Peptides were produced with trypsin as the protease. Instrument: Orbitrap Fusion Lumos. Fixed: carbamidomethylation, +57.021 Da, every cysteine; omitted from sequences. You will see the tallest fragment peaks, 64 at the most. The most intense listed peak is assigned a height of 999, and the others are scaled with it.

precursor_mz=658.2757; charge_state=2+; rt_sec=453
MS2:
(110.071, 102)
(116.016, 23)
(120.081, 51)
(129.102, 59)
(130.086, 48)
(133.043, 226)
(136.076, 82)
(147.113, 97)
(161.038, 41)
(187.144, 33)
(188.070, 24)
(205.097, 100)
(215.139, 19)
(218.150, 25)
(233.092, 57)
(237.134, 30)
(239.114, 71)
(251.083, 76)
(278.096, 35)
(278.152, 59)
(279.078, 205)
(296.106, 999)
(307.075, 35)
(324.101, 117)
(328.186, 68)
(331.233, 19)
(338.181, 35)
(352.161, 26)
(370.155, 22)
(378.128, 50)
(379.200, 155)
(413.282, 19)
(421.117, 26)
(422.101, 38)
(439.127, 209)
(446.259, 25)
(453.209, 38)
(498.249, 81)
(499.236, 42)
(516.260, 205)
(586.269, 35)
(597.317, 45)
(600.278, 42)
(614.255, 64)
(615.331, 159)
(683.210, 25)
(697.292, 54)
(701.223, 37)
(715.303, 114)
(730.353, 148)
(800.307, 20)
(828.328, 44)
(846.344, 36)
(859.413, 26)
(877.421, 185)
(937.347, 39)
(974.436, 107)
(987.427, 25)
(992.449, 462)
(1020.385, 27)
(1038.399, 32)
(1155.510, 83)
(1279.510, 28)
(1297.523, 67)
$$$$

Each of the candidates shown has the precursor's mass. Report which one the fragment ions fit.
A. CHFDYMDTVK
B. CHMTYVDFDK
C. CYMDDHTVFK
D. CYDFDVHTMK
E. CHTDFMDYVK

D, sequence CYDFDVHTMK.

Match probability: 99%
Peak identities: 296.106: a_2; 992.449: y_8; 133.043: a_1; 439.127: b_3; 516.260: y_4; 877.421: y_7; 615.331: y_5; 379.200: y_3; 730.353: y_6; 324.101: b_2; 974.436: y_8-H2O; 110.071: H immonium; 147.113: y_1; 1155.510: y_9; 136.076: Y immonium; 498.249: y_4-H2O; 239.114: int. HT; 278.152: y_2; 129.102: y_1-H2O; 120.081: F immonium; 378.128: int. DFD; 130.086: y_1-NH3; 597.317: y_5-H2O; 499.236: y_4-NH3; 937.347: b_7; 453.209: int. DVHT; 701.223: b_5; 338.181: int. VHT; 1038.399: b_8; 237.134: int. VH; 1020.385: b_8-H2O; 421.117: b_3-H2O; 352.161: int. DVH; 859.413: y_7-H2O; 683.210: b_5-H2O; 370.155: int. HTM